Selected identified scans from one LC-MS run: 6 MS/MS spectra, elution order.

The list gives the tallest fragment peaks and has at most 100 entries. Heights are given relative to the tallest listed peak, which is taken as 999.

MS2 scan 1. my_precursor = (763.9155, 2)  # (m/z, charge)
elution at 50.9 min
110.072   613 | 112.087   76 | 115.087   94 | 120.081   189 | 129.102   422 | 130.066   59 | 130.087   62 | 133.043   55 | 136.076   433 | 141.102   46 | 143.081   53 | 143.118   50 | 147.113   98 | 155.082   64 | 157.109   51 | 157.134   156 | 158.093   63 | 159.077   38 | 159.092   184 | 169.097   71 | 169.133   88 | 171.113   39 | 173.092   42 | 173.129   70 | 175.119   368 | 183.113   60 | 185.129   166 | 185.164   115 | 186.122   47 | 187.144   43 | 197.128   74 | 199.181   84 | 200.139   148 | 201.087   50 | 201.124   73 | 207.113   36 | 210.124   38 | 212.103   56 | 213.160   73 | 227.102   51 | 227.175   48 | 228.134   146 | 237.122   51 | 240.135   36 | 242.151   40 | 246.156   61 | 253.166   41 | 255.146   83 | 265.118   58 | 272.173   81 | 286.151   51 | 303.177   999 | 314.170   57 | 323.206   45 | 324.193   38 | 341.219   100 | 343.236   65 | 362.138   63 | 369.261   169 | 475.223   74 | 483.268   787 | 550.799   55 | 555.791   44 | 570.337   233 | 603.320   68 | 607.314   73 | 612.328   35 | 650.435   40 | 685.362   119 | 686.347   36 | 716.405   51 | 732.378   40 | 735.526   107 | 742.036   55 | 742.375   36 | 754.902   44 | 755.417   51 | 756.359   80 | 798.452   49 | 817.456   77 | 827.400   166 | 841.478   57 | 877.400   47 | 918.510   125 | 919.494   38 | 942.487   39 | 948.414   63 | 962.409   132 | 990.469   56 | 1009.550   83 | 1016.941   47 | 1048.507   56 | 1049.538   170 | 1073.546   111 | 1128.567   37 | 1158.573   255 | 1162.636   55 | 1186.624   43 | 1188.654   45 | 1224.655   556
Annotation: 175.12 -> y1+, 303.18 -> y2+, 877.40 -> y6+, 1158.57 -> y9+, 213.16 -> b2+, 369.26 -> b3+, 650.44 -> b6+, 1224.66 -> b10+, 157.11 -> y1-H2O+, 158.09 -> y1-NH3+, 286.15 -> y2-NH3+, 185.16 -> a2+, 112.09 -> imm. R-NH3, 133.04 -> imm. C(cam), 159.09 -> imm. W
Top candidate: VLRPAILWC[+57.0215]DQR
Probability: 99%
From protein: Xylulose kinase (xylB, Q2RGW8); Location: 93-104; Protein's organism: Moorella thermoacetica

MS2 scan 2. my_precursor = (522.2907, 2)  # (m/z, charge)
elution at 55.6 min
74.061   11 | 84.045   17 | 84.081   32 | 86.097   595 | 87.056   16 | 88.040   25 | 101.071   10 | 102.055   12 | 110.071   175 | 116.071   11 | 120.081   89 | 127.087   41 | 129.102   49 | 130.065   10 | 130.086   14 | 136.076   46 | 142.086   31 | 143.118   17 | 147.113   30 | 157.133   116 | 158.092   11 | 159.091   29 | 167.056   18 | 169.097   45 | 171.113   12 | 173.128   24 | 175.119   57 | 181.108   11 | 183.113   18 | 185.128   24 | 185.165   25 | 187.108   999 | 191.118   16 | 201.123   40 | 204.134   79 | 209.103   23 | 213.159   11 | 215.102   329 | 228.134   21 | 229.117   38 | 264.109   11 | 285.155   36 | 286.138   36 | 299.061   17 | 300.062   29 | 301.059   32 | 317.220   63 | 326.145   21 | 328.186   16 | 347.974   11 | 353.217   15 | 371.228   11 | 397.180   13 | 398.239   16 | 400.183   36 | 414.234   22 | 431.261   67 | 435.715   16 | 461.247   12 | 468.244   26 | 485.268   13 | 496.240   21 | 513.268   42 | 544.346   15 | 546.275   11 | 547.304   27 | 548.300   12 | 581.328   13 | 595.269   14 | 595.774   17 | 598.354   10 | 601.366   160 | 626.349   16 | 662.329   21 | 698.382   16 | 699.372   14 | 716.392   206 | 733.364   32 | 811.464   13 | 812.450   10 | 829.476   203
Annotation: 147.11 -> y1+, 204.13 -> y2+, 317.22 -> y3+, 431.26 -> y4+, 544.35 -> y5+, 601.37 -> y6+, 716.39 -> y7+, 829.48 -> y8+, 215.10 -> b2+, 328.19 -> b3+, 129.10 -> y1-H2O+, 130.09 -> y1-NH3+, 414.23 -> y4-NH3+, 698.38 -> y7-H2O+, 699.37 -> y7-NH3+, 811.46 -> y8-H2O+, 812.45 -> y8-NH3+, 88.04 -> a1+, 187.11 -> a2+, 143.12 -> int(GL-CO), 171.11 -> int(GL), 185.17 -> int(VL-CO), 201.12 -> int(LD-CO), 213.16 -> int(VL), 228.13 -> int(LN), 229.12 -> int(LD), 285.16 -> int(GLN), 286.14 -> int(LDG), 398.24 -> int(GLNL), 400.18 -> int(DGLN), 84.08 -> imm. K-NH3, 86.10 -> imm. L/I, 87.06 -> imm. N
Top candidate: DVLDGLNLGK
Probability: 99%

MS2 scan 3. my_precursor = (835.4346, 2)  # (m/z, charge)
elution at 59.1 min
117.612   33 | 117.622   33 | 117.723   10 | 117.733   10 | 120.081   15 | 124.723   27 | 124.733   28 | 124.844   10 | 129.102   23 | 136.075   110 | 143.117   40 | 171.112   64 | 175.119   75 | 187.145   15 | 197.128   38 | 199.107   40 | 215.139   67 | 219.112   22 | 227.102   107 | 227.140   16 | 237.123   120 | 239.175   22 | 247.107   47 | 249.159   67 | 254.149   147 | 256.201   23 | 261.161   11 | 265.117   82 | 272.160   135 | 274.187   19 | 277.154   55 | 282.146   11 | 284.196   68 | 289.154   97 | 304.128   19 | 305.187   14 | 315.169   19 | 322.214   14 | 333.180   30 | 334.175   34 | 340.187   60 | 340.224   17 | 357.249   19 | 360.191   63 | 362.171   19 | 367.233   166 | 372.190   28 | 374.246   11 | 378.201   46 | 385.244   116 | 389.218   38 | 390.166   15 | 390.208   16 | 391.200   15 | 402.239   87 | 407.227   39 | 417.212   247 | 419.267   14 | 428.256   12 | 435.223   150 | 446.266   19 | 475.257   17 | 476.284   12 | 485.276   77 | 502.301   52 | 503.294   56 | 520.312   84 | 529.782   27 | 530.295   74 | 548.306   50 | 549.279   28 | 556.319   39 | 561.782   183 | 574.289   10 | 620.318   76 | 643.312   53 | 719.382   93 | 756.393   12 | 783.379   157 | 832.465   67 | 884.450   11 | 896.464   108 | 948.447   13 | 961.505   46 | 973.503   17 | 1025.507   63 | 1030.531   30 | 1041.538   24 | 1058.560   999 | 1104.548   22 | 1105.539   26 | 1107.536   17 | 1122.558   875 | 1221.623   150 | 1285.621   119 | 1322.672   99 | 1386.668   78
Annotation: 175.12 -> y1+, 274.19 -> y2+, 549.28 -> y4+, 620.32 -> y5+, 783.38 -> y6+, 896.46 -> y7+, 1025.51 -> y8+, 1122.56 -> y9+, 561.78 -> y9++, 1285.62 -> y10+, 643.31 -> y10++, 1386.67 -> y11+, 171.11 -> b2+, 284.20 -> b3+, 385.24 -> b4+, 548.31 -> b5+, 556.32 -> y5-CH4SO+, 719.38 -> y6-CH4SO+, 832.47 -> y7-CH4SO+, 961.51 -> y8-CH4SO+, 1058.56 -> y9-CH4SO+, 1104.55 -> y9-H2O+, 1105.54 -> y9-NH3+, 529.78 -> y9-CH4SO++, 1221.62 -> y10-CH4SO+, 1322.67 -> y11-CH4SO+, 367.23 -> b4-H2O+, 530.30 -> b5-H2O+, 756.39 -> b7-H2O+, 143.12 -> a2+, 256.20 -> a3+, 357.25 -> a4+, 520.31 -> a5+, 254.15 -> int(GIT-H2O), 272.16 -> int(GIT), 340.19 -> int(PEI), 360.19 -> int(ITY-H2O), 362.17 -> int(TYP), 378.20 -> int(ITY), 390.17 -> int(YPE), 435.22 -> int(GITY), 475.26 -> int(ITYP), 574.29 -> int(PEIYA), 136.08 -> imm. Y
Top candidate: LGITYPEIYAM[+15.9949]QVR
Probability: 99%

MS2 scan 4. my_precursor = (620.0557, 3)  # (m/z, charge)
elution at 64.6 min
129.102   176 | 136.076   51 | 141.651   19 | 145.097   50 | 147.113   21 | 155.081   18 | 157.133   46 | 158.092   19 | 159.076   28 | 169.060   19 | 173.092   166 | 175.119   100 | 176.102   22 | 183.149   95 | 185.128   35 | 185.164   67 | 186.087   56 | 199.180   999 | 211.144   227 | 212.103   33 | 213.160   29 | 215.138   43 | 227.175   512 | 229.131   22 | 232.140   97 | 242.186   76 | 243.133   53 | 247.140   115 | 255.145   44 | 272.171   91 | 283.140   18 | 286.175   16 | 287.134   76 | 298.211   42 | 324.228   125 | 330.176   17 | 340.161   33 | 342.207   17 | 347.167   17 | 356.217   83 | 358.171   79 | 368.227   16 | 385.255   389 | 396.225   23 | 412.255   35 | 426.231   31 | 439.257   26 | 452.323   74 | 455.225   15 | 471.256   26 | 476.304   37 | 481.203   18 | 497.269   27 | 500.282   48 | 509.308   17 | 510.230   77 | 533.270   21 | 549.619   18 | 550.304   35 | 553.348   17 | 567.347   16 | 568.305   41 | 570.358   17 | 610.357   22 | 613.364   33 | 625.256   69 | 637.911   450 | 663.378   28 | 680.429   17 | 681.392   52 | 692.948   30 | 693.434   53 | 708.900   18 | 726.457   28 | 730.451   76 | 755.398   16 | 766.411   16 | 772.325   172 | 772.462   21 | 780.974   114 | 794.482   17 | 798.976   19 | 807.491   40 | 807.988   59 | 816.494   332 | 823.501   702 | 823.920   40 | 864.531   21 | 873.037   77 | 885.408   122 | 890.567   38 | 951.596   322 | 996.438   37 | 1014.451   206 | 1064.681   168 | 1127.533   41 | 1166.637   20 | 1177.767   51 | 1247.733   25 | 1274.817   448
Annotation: 175.12 -> y1+, 272.17 -> y2+, 385.26 -> y3+, 500.28 -> y4+, 613.36 -> y5+, 823.50 -> y7+, 412.26 -> y7++, 951.60 -> y8+, 476.30 -> y8++, 1064.68 -> y9+, 1177.77 -> y10+, 1274.82 -> y11+, 637.91 -> y11++, 730.45 -> y13++, 780.97 -> y14++, 816.49 -> y15++, 873.04 -> y16++, 227.18 -> b2+, 298.21 -> b3+, 681.39 -> b7+, 794.48 -> b8+, 158.09 -> y1-NH3+, 255.15 -> y2-NH3+, 368.23 -> y3-NH3+, 693.43 -> y12-NH3++, 772.46 -> y14-NH3++, 807.49 -> y15-H2O++, 807.99 -> y15-NH3++, 864.53 -> y16-NH3++, 663.38 -> b7-H2O+, 199.18 -> a2+, 145.10 -> int(AT-CO), 155.08 -> int(AT-H2O), 157.13 -> int(LA-CO), 159.08 -> int(TG), 173.09 -> int(AT), 183.15 -> int(PL-CO), 185.13 -> int(LA), 186.09 -> int(GQ), 211.14 -> int(PL), 242.19 -> int(IK), 283.14 -> int(GQP), 286.18 -> int(LAT), 287.13 -> int(TGQ), 324.23 -> int(PLI), 358.17 -> int(ATGQ), 396.23 -> int(GQPL), 439.26 -> int(PLID), 452.32 -> int(PLIK)
Top candidate: ILATGQPLIKPLIDIPR
Probability: 99%

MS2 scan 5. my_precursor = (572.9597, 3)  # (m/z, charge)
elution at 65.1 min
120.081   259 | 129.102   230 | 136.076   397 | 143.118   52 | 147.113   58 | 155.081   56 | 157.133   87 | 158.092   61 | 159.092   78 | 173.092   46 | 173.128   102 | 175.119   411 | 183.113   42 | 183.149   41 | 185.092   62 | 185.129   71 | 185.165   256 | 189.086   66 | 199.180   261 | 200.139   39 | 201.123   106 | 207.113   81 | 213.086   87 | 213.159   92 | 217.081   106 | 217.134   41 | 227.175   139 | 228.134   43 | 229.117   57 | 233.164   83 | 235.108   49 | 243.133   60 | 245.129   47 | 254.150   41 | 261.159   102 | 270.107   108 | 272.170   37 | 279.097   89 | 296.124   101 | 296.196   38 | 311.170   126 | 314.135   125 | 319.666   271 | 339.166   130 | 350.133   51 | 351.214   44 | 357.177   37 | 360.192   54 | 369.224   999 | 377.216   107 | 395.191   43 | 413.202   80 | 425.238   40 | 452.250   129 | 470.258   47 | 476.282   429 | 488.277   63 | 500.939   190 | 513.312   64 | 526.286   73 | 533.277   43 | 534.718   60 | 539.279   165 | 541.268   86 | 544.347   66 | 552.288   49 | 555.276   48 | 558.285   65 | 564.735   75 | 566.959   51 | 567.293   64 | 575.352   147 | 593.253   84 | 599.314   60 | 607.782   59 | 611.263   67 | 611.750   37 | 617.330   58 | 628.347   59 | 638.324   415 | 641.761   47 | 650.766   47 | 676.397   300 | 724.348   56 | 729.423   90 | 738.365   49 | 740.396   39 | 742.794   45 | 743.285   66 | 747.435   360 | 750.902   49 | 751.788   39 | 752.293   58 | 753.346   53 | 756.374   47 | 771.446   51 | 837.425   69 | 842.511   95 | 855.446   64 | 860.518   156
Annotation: 175.12 -> y1+, 272.17 -> y2+, 369.22 -> y3+, 541.27 -> y5+, 638.32 -> y6+, 319.67 -> y6++, 753.35 -> y7+, 357.18 -> b4+, 470.26 -> b5+, 617.33 -> b6+, 158.09 -> y1-NH3+, 351.21 -> y3-H2O+, 339.17 -> b4-H2O+, 452.25 -> b5-H2O+, 599.31 -> b6-H2O+, 173.09 -> a2+, 566.96 -> parent-H2O+++, 228.13 -> int(AGV), 270.11 -> int(DPG), 350.13 -> int(AYD), 120.08 -> imm. F, 136.08 -> imm. Y, 567.29 -> parent-H2O+++ iso1
Top candidate: EAGVLFIAYDPGDPPR
Probability: 99%
Probably co-isolated: ILSEPDTVIATVVTTR (3+, m/z 572.32): 227.18 -> b2+, 377.22 -> y3+, 476.28 -> y4+, 575.35 -> y5+, 676.40 -> y6+, 747.44 -> y7+, 756.37 -> b7+, 855.45 -> b8+, 860.52 -> y8+

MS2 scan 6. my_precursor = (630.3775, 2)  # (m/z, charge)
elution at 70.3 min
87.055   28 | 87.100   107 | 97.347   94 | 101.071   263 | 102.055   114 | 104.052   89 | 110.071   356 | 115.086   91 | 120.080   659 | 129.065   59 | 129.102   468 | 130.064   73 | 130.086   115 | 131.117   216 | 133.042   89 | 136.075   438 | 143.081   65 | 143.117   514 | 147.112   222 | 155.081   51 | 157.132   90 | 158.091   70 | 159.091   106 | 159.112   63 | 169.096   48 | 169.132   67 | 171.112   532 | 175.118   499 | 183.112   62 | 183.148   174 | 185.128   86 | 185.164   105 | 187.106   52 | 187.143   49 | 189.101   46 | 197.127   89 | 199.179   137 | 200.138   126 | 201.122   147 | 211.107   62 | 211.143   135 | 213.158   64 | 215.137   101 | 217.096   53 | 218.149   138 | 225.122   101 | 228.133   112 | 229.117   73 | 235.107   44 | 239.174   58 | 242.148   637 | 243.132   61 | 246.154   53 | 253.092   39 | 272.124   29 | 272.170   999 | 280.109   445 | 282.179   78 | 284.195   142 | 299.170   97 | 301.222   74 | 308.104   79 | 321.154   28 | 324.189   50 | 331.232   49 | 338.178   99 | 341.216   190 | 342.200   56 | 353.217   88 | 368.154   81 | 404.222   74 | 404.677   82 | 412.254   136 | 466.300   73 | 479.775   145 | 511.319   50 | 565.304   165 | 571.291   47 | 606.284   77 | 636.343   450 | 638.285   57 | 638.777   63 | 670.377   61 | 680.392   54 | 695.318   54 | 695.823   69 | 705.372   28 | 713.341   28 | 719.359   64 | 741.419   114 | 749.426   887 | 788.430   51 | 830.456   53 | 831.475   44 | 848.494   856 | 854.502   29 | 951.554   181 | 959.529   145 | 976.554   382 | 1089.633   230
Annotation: 175.12 -> y1+, 338.18 -> y2+, 565.30 -> y4+, 636.34 -> y5+, 749.43 -> y6+, 848.49 -> y7+, 976.55 -> y8+, 1089.63 -> y9+, 171.11 -> b2+, 284.20 -> b3+, 412.25 -> b4+, 511.32 -> b5+, 158.09 -> y1-NH3+, 321.15 -> y2-NH3+, 831.48 -> y7-NH3+, 959.53 -> y8-NH3+, 143.12 -> a2+, 299.17 -> int(IAN), 341.22 -> int(VLQ), 87.06 -> imm. N, 101.07 -> imm. Q, 136.08 -> imm. Y
Top candidate: AVLQVIANLYR
Probability: 99%

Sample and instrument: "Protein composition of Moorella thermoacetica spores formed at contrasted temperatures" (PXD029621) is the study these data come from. The biological source of the sample is Moorella thermoacetica ATCC 39073. The study asks how sporulation temperature affects the structure and protein composition of Moorella thermoacetica spores. Spores were produced at the optimal (55 °C) or low-limit (45 °C) temperature, and total spore protein extracts were compared by label-free shotgun proteomics on three biological replicates per temperature. Sample conditions: strain: ATCC 39073; material: spores; treatment: sporulation at 55 °C; medium: meat liver agar; extract: total spore protein extract. Peptides were generated by digestion with trypsin. Acquired on Exactive Plus with HCD.